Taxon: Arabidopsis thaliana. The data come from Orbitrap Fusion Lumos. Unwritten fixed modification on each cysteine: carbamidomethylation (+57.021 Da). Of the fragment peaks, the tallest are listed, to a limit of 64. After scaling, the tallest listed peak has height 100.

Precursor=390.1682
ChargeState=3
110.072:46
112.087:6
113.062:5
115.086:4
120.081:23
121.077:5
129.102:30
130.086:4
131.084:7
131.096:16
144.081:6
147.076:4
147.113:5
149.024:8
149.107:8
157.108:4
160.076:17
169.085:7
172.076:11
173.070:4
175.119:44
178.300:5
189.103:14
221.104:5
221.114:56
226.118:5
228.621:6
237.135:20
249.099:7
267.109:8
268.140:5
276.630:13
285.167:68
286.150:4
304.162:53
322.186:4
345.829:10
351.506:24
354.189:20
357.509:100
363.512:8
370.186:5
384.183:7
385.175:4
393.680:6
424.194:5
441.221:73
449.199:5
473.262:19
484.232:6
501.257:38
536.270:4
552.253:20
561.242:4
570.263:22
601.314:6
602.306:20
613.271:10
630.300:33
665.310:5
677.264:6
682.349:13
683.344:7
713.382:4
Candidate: RQS(ph)FEHER
P(correct): 0.99
Calculated mass: 1167.4822 Da; Error: +0.5 ppm; From protein: RAF-like serine/threonine-protein kinase 24 (RAF24, O64768); Residues: 123-130; Protein's organism: Arabidopsis thaliana; Residues whose order the peaks leave open: R1-Q2, S3-F4
Peaks accounted for: immonium H (110.072), immonium R-NH3 (112.087), immonium F (120.081), y1-H2O (157.108), y1 (175.119), y3++ (221.114), int EH-H2O (249.099), int EH (267.109), b2-NH3 (268.140), y4-H2O++ (276.630), b2 (285.167), y2-H2O (286.150), y2 (304.162), b3-H3PO4 (354.189), precursor-H3PO4+++ (357.509), b6-H3PO4++ (384.183), y6-H3PO4++ (393.680), y3-NH3 (424.194), y3 (441.221), b4-H3PO4 (501.257), y4-H2O (552.253), y4 (570.263), b5-H3PO4 (630.300)